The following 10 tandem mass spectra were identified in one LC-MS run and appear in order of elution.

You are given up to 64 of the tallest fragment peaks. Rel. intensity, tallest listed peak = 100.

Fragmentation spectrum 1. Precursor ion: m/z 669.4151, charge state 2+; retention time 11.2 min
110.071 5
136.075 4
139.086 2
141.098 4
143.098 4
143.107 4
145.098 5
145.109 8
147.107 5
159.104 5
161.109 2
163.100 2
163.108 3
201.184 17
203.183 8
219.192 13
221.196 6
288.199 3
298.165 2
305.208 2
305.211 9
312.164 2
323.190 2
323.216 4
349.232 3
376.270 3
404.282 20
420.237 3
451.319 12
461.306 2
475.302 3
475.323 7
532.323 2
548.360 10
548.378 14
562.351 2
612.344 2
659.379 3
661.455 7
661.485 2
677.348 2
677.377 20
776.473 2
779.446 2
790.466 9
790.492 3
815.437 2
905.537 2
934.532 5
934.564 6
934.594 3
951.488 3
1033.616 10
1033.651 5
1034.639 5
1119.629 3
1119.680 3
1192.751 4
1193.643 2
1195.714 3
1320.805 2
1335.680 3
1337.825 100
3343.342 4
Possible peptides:
* (+304.21)-VASDLPK(+304.21): almost certain
Modifications: an iTRAQ 8-plex tag on the N-terminus and an iTRAQ 8-plex tag on K7
Annotation: {"y1": 451.319, "y2": 548.378, "y3": 661.455, "y4": 776.473, "y6": 934.564, "b1": 404.282, "b2": 475.323, "b3": 562.351, "b4": 677.377, "b5": 790.466, "b4-H2O": 659.379, "precursor": 1337.825, "cleaved tag": 305.211}

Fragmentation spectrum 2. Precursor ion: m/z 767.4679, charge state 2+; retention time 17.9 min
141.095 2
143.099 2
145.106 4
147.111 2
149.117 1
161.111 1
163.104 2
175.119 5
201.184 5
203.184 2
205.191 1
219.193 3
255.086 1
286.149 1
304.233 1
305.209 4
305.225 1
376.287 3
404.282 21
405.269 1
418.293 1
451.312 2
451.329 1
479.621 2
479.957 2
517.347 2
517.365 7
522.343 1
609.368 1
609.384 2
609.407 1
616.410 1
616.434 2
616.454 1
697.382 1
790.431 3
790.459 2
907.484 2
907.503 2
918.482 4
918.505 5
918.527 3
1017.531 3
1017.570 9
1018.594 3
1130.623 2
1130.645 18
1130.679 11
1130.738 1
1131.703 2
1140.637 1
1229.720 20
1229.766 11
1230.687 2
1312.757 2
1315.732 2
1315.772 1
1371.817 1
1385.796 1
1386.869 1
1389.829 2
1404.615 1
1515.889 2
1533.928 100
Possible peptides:
* (+304.21)-VIVQTSSVIQR: almost certain
Modifications: an iTRAQ 8-plex tag on the N-terminus
Species: Arachis hypogaea
Annotation: {"y1": 175.119, "y8": 918.505, "y9": 1017.570, "y10": 1130.645, "b1": 404.282, "b2": 517.365, "b3": 616.434, "y2-NH3": 286.149, "a1": 376.287, "precursor": 1533.928}

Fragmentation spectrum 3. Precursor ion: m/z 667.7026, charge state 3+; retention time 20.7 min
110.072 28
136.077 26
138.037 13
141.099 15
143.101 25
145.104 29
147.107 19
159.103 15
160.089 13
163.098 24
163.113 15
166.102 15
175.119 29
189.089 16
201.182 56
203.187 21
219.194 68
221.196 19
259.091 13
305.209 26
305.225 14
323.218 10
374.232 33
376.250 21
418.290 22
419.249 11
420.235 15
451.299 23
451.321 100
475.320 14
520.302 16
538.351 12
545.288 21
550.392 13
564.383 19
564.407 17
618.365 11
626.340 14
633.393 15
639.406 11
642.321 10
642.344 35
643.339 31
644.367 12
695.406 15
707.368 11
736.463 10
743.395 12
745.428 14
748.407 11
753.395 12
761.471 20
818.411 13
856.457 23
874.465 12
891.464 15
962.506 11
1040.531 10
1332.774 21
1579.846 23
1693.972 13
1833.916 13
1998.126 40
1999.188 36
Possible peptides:
* (+304.21)-QSLEEAVDSSSLK(+304.21): highly likely
Modifications: an iTRAQ 8-plex tag on the N-terminus and an iTRAQ 8-plex tag on K13
Annotation: {"y1": 451.321, "y2": 564.407, "b2": 520.302, "b3": 633.393, "b5": 891.464, "b6": 962.506}

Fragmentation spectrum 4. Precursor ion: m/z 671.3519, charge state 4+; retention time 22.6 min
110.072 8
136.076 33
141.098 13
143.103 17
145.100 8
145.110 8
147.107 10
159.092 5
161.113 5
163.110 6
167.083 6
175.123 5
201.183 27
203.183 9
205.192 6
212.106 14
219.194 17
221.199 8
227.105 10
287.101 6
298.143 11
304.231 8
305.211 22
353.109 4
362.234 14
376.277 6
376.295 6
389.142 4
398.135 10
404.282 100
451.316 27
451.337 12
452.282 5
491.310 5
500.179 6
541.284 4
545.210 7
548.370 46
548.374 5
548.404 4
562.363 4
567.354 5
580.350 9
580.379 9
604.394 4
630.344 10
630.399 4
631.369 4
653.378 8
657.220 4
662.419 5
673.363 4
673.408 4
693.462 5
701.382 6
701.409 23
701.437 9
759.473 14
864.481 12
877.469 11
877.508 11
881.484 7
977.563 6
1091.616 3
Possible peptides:
* (+304.21)-VPEAYLQNGNFEEQPNPK(+304.21): highly likely
Modifications: an iTRAQ 8-plex tag on the N-terminus and an iTRAQ 8-plex tag on K18
Annotation: {"y1": 451.316, "y2": 548.370, "y3": 662.419, "y4": 759.473, "b1": 404.282, "b4": 701.409, "b5": 864.481, "b6": 977.563, "PEA internal": 298.143, "imm(Y)": 136.076, "cleaved tag": 305.211}

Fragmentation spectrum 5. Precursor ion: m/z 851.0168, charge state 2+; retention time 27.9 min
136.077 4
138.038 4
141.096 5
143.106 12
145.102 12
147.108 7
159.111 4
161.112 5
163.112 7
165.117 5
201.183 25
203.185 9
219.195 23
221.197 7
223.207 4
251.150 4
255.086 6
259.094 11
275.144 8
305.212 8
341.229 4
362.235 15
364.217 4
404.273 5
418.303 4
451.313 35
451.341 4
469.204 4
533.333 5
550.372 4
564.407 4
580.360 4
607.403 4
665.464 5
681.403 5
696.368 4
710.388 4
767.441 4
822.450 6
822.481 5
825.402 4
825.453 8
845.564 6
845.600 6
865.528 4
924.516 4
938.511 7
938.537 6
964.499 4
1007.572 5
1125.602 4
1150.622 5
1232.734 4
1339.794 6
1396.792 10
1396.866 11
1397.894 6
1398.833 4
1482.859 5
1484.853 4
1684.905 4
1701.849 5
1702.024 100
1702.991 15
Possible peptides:
* (+304.21)-GPSYLTLTLK(+304.21): highly likely
Modifications: an iTRAQ 8-plex tag on the N-terminus and an iTRAQ 8-plex tag on K10
Annotation: {"y1": 451.313, "y2": 564.407, "y9": 1339.794, "b1": 362.235, "b5": 822.481, "b9-H2O": 1232.734, "imm(Y)": 136.077, "cleaved tag": 305.212}

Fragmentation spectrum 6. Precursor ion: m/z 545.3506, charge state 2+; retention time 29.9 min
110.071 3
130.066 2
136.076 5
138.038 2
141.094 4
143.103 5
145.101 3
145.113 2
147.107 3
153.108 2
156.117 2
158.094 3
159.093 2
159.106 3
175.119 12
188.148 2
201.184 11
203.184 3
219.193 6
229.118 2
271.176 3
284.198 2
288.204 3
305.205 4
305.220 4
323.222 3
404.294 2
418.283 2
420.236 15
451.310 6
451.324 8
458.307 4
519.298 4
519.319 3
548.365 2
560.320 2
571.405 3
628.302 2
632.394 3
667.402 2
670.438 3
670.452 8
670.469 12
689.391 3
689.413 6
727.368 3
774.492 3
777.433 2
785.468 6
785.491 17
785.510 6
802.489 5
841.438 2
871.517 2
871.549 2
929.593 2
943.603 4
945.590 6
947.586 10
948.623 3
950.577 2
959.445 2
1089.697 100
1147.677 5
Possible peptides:
* (+304.21)-DVLGLLR: almost certain
Modifications: an iTRAQ 8-plex tag on the N-terminus
Species: Arachis hypogaea
Annotation: {"y1": 175.119, "y2": 288.204, "y4": 458.307, "y6": 670.469, "b1": 420.236, "b2": 519.298, "b3": 632.394, "b4": 689.413, "b5": 802.489, "y1-NH3": 158.094, "y2-NH3": 271.176, "precursor": 1089.697}

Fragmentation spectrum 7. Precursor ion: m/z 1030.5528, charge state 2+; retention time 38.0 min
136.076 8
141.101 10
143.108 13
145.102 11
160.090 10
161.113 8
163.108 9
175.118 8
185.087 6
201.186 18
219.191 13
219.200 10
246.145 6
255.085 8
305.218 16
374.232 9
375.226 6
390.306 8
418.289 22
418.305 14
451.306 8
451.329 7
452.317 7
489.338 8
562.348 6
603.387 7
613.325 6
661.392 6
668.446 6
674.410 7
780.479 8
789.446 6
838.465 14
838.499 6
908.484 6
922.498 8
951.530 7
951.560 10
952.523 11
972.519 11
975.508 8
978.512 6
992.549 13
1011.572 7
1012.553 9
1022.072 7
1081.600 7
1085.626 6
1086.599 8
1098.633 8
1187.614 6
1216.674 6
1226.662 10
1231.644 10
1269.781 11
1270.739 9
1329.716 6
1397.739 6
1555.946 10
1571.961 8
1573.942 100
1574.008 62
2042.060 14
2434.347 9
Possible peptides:
* (+304.21)-IANADADLQLLNEAER: highly likely
Modifications: an iTRAQ 8-plex tag on the N-terminus
Annotation: {"y1": 175.118, "y8": 972.519, "b1": 418.289, "b2": 489.338, "b3": 603.387, "b4": 674.410, "b5": 789.446, "b7": 975.508, "b10": 1329.716, "a1": 390.306}

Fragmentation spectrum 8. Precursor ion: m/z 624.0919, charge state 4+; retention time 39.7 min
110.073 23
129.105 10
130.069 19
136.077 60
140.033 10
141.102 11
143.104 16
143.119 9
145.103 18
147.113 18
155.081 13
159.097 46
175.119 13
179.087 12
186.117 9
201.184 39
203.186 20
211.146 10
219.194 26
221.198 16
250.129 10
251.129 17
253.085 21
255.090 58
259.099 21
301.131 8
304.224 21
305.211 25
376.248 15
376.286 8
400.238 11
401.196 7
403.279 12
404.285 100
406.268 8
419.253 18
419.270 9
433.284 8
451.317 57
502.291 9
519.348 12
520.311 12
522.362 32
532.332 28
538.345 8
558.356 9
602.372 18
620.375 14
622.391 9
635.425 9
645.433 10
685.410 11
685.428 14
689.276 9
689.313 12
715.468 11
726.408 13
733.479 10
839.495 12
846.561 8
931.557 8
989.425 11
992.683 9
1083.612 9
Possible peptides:
* (+304.21)-VPGYQQDWNVAFVYAK(+304.21): highly likely
Modifications: an iTRAQ 8-plex tag on the N-terminus and an iTRAQ 8-plex tag on K16
Species: Arachis hypogaea
Annotation: {"y1": 451.317, "y2": 522.362, "y3": 685.410, "y5": 931.557, "b1": 404.285, "b3": 558.356, "a1": 376.286, "imm(Y)": 136.077, "cleaved tag": 305.211}

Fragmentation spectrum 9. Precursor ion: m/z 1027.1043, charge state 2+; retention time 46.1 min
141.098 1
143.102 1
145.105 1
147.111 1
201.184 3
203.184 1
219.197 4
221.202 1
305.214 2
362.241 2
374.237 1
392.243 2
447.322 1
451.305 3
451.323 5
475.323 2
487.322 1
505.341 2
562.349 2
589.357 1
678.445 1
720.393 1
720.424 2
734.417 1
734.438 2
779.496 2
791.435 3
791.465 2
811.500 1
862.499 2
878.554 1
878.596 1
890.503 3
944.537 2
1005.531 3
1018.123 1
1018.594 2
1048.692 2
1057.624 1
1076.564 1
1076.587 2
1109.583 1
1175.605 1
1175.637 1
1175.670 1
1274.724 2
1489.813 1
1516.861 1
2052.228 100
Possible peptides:
* (+304.21)-GINMAVDAVVTNLK(+304.21): almost certain
Modifications: an iTRAQ 8-plex tag on the N-terminus and an iTRAQ 8-plex tag on K14
Annotation: {"y1": 451.323, "y3": 678.445, "y4": 779.496, "y5": 878.554, "b2": 475.323, "b3": 589.357, "b4": 720.393, "b5": 791.435, "b6": 890.503, "b7": 1005.531, "b8": 1076.564, "b9": 1175.637, "b10": 1274.724, "b12": 1489.813, "a2": 447.322, "precursor-NH3++": 1018.594, "cleaved tag": 305.214}

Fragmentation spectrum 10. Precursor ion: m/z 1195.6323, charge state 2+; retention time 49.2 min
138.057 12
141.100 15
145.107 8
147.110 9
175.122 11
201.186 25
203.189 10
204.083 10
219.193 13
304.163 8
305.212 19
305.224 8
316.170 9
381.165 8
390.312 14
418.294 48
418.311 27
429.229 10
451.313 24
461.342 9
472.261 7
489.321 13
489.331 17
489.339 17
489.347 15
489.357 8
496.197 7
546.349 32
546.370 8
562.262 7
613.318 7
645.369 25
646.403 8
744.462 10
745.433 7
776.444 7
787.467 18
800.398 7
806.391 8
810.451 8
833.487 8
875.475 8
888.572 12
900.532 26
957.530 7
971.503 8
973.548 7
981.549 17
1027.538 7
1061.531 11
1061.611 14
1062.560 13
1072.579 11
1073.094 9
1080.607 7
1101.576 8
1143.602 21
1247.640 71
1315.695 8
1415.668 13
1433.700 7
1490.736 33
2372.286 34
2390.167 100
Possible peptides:
* (+304.21)-LAGPGSLGADGEWMVGAAIGTR: highly likely
Modifications: an iTRAQ 8-plex tag on the N-terminus
Annotation: {"y1": 175.122, "y7": 645.369, "y9": 875.475, "y12": 1247.640, "y14": 1433.700, "b1": 418.294, "b2": 489.331, "b3": 546.349, "b6": 787.467, "b7": 900.532, "y14-H2O": 1415.668, "a2": 461.342, "cleaved tag": 305.212}

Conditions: The biological source of the sample is Arachis hypogaea. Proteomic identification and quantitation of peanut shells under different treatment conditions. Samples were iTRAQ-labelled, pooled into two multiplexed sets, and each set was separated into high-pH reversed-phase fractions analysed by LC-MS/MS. The proteins had been digested by trypsin. Spectra from TripleTOF 5600.